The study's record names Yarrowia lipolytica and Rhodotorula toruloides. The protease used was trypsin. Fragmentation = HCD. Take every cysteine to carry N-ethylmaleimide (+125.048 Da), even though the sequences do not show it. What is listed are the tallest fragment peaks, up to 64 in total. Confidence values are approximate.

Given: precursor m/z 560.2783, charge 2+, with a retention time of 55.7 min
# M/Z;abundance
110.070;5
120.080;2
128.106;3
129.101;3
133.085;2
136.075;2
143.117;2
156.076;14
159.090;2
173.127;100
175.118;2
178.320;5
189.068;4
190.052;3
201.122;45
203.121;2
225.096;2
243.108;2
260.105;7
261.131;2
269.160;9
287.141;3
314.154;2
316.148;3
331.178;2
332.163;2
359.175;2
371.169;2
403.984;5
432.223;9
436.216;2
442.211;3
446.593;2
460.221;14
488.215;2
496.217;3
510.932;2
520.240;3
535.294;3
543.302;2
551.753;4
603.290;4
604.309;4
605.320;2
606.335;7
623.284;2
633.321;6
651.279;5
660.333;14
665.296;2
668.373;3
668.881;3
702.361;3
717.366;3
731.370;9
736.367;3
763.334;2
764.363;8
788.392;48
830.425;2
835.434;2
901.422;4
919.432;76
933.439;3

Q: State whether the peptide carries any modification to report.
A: No, none.

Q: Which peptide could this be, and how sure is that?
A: TVMGAVEYLH (near certain)

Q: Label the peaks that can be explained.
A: 110.070 (imm(H)); 136.075 (imm(Y)); 156.076 (y1); 173.127 (a2); 189.068 (internal-MG); 201.122 (b2); 260.105 (internal-MGA); 269.160 (y2); 314.154 (b3-H2O); 332.163 (b3); 359.175 (internal-VMGA); 432.223 (y3); 442.211 (b5-H2O); 460.221 (b5); 660.333 (y5); 731.370 (y6); 788.392 (y7); 901.422 (y8-H2O); 919.432 (y8)

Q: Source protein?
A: RHTO0S18e00298g1_1 (RHTO0S_18e00298g, A0A061BES9, Rhodotorula toruloides), residues 115 to 124 (other genes whose proteins hold it: 3).

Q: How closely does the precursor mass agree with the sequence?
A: Error in ppm: -0.9 (calculated m/z 560.2788).

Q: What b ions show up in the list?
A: b2, b3 and b5.